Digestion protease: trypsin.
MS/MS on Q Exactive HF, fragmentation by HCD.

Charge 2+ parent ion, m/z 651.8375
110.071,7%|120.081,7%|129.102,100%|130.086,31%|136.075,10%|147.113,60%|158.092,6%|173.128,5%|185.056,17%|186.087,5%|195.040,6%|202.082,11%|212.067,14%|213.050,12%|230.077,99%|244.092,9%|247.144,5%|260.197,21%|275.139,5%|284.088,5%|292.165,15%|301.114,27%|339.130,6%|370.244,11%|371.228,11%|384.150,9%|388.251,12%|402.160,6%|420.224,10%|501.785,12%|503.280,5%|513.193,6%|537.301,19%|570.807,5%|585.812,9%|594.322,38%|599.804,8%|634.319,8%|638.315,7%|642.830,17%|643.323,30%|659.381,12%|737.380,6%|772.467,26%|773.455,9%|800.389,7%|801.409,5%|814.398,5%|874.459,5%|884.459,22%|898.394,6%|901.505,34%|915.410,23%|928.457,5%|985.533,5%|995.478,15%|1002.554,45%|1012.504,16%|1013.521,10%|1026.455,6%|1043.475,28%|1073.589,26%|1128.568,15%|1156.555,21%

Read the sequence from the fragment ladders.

In neutral form, the 2+ precursor at m/z 651.8375 has a mass of 1301.660 Da.

Series: y; read from: C-terminus; start: water plus a proton (19.018):
y1 147.113: +128.095 = K
y2 260.197: +113.084 = L/I
y3 388.251: +128.054 = Q
y4 503.280: +115.029 = D
y5 659.381: +156.101 = R
y6 772.467: +113.086 = L/I
y7 901.505: +129.038 = E
y8 1002.554: +101.049 = T
y9 1073.589: +71.035 = A
End of the y ladder to MH+: 229.08 = tentatively D + N, order unknown

In the b series, reading runs from the N-terminus and begins at a proton (1.007):
b2 230.077: +229.070 = tentatively D + N, order unknown
b3 301.114: +71.037 = A
b4 402.160: +101.046 = T
b? 800.389: +398.229 = an unread stretch
b? 915.410: +115.021 = D
b? 1043.475: +128.065 = Q
b? 1156.555: +113.080 = L/I
Last b -> MH+ - H2O (whole peptide): 128.10 = K

Partial sequence: {229.070}ATELRDQLK. Leu and Ile weigh the same, so both are written L.

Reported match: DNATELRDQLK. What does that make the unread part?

DN weighs 229.070, for the gap of 229.070.
Its calculated mass is 1301.658 Da, and the precursor gives 1301.660.

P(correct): 99%
Labelled peaks: 129.102 (y1-H2O); 230.077 (b2); 147.113 (y1); 1002.554 (y8); 594.322 (y10++); 901.505 (y7); 130.086 (y1-NH3); 643.323 (prec-NH3++); 1043.475 (b9); 301.114 (b3); 772.467 (y6); 1073.589 (y9); 915.410 (b8); 260.197 (y2); 1156.555 (b10); 537.301 (y9++); 642.830 (prec-H2O++); 1128.568 (a10); 212.067 (b2-H2O); 659.381 (y5); 213.050 (b2-NH3); 501.785 (y8++); 388.251 (y3); 370.244 (y3-H2O); 371.228 (y3-NH3); 202.082 (a2); 384.150 (b4-H2O); 244.092 (int DQ); 585.812 (y10-NH3++); 800.389 (b7); 513.193 (b5-H2O); 158.092 (int NA-CO); 1026.455 (b9-NH3); 898.394 (b8-NH3); 402.160 (b4); 284.088 (b3-NH3); 985.533 (y8-NH3); 503.280 (y4); 186.087 (int NA)